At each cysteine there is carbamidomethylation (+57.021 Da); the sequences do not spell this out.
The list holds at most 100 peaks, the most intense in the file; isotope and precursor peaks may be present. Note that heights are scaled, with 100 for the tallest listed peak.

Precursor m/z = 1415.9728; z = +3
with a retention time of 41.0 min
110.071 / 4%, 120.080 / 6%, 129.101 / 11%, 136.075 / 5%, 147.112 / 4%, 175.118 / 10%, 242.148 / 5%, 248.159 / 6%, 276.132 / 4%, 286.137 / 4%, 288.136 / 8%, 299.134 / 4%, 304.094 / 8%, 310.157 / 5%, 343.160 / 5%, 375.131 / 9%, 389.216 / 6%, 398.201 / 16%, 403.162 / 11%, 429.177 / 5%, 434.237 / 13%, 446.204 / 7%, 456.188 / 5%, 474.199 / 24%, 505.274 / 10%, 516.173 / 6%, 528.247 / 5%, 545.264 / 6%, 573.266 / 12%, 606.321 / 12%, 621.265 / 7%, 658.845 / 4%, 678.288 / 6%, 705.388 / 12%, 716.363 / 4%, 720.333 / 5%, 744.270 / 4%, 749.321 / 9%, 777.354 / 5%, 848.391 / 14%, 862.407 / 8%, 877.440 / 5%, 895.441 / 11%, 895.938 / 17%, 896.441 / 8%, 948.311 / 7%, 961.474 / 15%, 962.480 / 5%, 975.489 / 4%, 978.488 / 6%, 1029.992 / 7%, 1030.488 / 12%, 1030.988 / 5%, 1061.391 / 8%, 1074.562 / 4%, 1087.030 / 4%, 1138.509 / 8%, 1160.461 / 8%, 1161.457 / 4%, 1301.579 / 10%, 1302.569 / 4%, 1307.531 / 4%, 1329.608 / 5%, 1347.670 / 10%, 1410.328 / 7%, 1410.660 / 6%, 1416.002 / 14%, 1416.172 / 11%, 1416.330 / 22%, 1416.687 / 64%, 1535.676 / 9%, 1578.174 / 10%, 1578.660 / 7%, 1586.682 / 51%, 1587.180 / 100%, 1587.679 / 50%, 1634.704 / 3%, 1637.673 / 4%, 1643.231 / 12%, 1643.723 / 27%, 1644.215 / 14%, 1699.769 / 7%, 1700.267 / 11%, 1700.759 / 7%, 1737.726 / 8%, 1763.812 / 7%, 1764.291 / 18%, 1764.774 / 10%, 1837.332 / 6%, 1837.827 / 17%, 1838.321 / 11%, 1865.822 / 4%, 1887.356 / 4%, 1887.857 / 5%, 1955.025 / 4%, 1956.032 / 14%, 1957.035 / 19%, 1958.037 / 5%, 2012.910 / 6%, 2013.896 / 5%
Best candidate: VADGMVFGALLPCEECSGQLVFKSDAYYCTGDVTAWTK (prob. 99%)
Monoisotopic mass: 4244.9203 Da; Precursor error: -5.6 ppm; Intensity explained: 59%; Bond coverage: 23 of 37; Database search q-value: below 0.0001; Protein: Poly [ADP-ribose] polymerase 1 (PARP1, P09874); Position in protein: 283-320; Precursor neutral mass: 4244.897 Da
Assigned peaks:
120.080: immonium F
129.101: y_1-H2O
136.075: immonium Y
147.112: y_1
242.148: internal-QL
248.159: y_2
276.132: internal-FGA
286.137: b_3
288.136: internal-GMV
304.094: internal-DGM
343.160: b_4
375.131: internal-ADGM
389.216: internal-FGAL
403.162: internal-DGMV
434.237: y_3
446.204: a_5
456.188: b_5-H2O
474.199: b_5
505.274: y_4
516.173: internal-PCEE
573.266: b_6
606.321: y_5
705.388: y_6
720.333: b_7
777.354: b_8
848.391: b_9
877.440: y_8
961.474: b_10
962.480: b_10 isotope
978.488: y_9
1074.562: b_11
1138.509: y_10
1301.579: y_11
1535.676: y_13
1578.174: y_27-NH3(2+)
1586.682: y_27(2+)
1587.180: y_27(2+) isotope
1587.679: y_27(2+) 2nd isotope
1634.704: b_29(2+)
1643.231: y_28(2+)
1643.723: y_28(2+) isotope
1644.215: y_28(2+) 2nd isotope
1699.769: y_29(2+)
1700.267: y_29(2+) isotope
1700.759: y_29(2+) 2nd isotope
1737.726: y_15
1763.812: y_31(2+)
1837.332: y_32(2+)
1837.827: y_32(2+) isotope
1838.321: y_32(2+) 2nd isotope
1865.822: y_16
2012.910: y_17

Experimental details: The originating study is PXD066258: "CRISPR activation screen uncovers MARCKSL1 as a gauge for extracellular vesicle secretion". Organism of origin: Homo sapiens. Protein digestion was performed with trypsin. Ions fragmented via HCD.